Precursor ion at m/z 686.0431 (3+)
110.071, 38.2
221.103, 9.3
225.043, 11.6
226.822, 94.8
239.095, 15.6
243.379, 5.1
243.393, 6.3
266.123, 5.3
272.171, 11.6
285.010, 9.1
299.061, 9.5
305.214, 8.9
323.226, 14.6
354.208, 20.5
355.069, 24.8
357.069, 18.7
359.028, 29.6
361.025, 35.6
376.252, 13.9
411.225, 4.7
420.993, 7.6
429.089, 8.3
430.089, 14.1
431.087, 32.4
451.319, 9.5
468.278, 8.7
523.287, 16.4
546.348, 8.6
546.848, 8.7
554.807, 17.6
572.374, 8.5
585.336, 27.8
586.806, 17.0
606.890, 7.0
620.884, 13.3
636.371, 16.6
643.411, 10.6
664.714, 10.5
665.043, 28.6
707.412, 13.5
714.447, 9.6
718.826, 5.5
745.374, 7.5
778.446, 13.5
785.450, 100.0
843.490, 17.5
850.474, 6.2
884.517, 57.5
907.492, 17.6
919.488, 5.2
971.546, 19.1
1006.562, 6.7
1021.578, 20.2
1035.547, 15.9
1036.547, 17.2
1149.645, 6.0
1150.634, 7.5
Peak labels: 785.450 (y7) | 884.517 (y8) | 110.071 (imm. H) | 585.336 (y5) | 1021.578 (y9) | 971.546 (b7-64) | 907.492 (b6) | 843.490 (b6-64) | 1036.547 (b7 iso1) | 586.806 (b8(2+)) | 636.371 (b3) | 523.287 (b2) | 1035.547 (b7) | 376.252 (b1) | 707.412 (b4) | 778.446 (b5) | 643.411 (b4-64) | 664.714 (precursor-64(3+)) | 714.447 (b5-64) | 305.214 (cleaved tag) | 572.374 (b3-64) | 1149.645 (y10) | 411.225 (int(PALE))
Likeliest peptide: [TMTpro]-AM[Oxidation]LAAEQHVVTPALER
Confidence: confident, 99%
Could also be: n/a
Formula: C83[13C]7H151N23[15N]2O27S
Monoisotopic mass: 2055.1108 Da
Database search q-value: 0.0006
Residues whose order the peaks leave open: V10-T11, P12-R16

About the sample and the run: Proteolysis was carried out with trypsin. Mass spectrometer used: Orbitrap Fusion Lumos.